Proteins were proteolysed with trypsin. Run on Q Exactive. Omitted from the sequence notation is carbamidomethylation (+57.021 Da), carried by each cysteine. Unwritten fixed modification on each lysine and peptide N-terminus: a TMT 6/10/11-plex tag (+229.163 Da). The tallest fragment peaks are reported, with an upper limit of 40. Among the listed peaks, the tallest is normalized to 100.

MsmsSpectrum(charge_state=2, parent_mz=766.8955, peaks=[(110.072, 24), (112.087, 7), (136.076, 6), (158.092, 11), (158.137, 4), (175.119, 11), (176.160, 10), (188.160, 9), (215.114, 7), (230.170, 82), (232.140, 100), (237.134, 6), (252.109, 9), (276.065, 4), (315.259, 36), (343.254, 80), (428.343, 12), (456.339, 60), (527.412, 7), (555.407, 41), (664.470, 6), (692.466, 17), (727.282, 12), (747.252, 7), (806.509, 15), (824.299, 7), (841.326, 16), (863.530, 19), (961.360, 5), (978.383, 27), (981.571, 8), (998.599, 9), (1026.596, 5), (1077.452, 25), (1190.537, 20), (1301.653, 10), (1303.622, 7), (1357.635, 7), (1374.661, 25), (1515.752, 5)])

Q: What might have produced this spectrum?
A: LIVHNGYCDGR
Conf.: 0.99
Could also be: none found

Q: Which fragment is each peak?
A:
m/z 175.12: y1+
m/z 232.14: y2+
m/z 727.28: y6+
m/z 841.33: y7+
m/z 978.38: y8+
m/z 1077.45: y9+
m/z 1190.54: y10+
m/z 343.25: b1+
m/z 456.34: b2+
m/z 555.41: b3+
m/z 692.47: b4+
m/z 806.51: b5+
m/z 863.53: b6+
m/z 1026.60: b7+
m/z 1301.65: b9+
m/z 158.09: y1-NH3+
m/z 215.11: y2-NH3+
m/z 824.30: y7-NH3+
m/z 961.36: y8-NH3+
m/z 315.26: a1+
m/z 428.34: a2+
m/z 527.41: a3+
m/z 664.47: a4+
m/z 998.60: a7+
m/z 237.13: int VH
m/z 252.11: int HN
m/z 276.07: int CD
m/z 110.07: immonium H
m/z 112.09: immonium R-NH3
m/z 136.08: immonium Y
m/z 230.17: cleaved tag

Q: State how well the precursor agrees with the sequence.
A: The error is -0.3 ppm relative to the theoretical m/z of 766.8957.

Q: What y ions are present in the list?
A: y1, y2, y6, y7, y8, y9 and y10.